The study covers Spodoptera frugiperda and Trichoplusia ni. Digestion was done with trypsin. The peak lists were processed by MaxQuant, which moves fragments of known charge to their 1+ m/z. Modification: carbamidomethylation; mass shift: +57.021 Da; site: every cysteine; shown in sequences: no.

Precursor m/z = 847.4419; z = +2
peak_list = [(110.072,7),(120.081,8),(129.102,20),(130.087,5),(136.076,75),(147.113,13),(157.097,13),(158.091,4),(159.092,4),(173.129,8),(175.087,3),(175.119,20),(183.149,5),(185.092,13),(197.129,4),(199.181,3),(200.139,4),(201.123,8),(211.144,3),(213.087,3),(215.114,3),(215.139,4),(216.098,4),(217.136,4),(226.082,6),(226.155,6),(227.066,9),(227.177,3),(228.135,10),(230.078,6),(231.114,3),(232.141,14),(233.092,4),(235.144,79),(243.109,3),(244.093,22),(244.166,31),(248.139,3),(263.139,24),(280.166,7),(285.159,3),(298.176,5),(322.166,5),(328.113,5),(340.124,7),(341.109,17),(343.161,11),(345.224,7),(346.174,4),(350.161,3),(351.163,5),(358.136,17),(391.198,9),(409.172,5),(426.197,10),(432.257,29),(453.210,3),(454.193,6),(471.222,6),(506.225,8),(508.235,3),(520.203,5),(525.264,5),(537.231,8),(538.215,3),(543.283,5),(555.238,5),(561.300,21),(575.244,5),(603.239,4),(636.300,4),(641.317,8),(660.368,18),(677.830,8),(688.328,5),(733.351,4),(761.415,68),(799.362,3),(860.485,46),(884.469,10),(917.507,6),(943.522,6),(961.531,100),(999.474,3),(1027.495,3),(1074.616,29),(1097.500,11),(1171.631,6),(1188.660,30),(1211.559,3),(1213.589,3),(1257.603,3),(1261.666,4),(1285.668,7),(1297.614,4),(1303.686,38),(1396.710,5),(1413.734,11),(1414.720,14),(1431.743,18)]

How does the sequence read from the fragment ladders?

The precursor sits at m/z 847.4419 with charge 2+, so the neutral mass is 1692.869 Da.

y ladder (C-terminus first), start = water + proton (19.018):
y1 175.119: +156.101 = R
y2 232.141: +57.022 = G
y3 345.224: +113.083 = L/I
y4 432.257: +87.033 = S
y5 561.300: +129.043 = E
y6 660.368: +99.068 = V
y7 761.415: +101.047 = T
y8 860.485: +99.070 = V
y9 961.531: +101.046 = T
y10 1074.616: +113.085 = L/I
y11 1188.660: +114.044 = N
y12 1303.686: +115.026 = D
y13 1431.743: +128.057 = Q
Step from the last y ion to MH+: 262.13 = a gap (could be V + Y, in either order)

Reading from the N-terminal end, the b series starts at a proton (1.007):
b2 263.139: +262.132 = a gap (could be V + Y, in either order)
b3 391.198: +128.059 = Q
b4 506.225: +115.027 = D
b6 733.351: +227.126 = a gap (could be A + R, or L/I + N, or Q + V, in either order)

That gives {262.132}QDNLTVTVESLGR; these steps do not settle the rest. Leu and Ile weigh the same, so both are written L.

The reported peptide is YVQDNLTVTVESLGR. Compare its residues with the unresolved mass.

YV weighs 262.132, for the gap of 262.132.
Total: 1692.868 Da calculated, 1692.869 Da from the precursor.

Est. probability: 99%
Peak identities:
ion	m/z
immonium Y	136.076
y1-NH3+	158.091
internal TV-CO	173.129
y1+	175.119
internal LT-H2O	197.129
internal VQ-CO	200.139
internal TV	201.123
y2-NH3+	215.114
internal LT	215.139
internal QD-CO	216.098
internal VQ	228.135
internal DN	230.078
y2+	232.141
a2+	235.144
internal QD	244.093
b2+	263.139
internal VQD	343.161
y3+	345.224
internal QDN	358.136
b3+	391.198
y4+	432.257
internal QDNL	471.222
b4+	506.225
y5+	561.300
b5-NH3+	603.239
y6+	660.368
b6+	733.351
y7+	761.415
y8+	860.485
y9-H2O+	943.522
y9+	961.531
y10+	1074.616
y11-NH3+	1171.631
y11+	1188.660
y12-H2O+	1285.668
y12+	1303.686
y13-H2O+	1413.734
y13-NH3+	1414.720
y13+	1431.743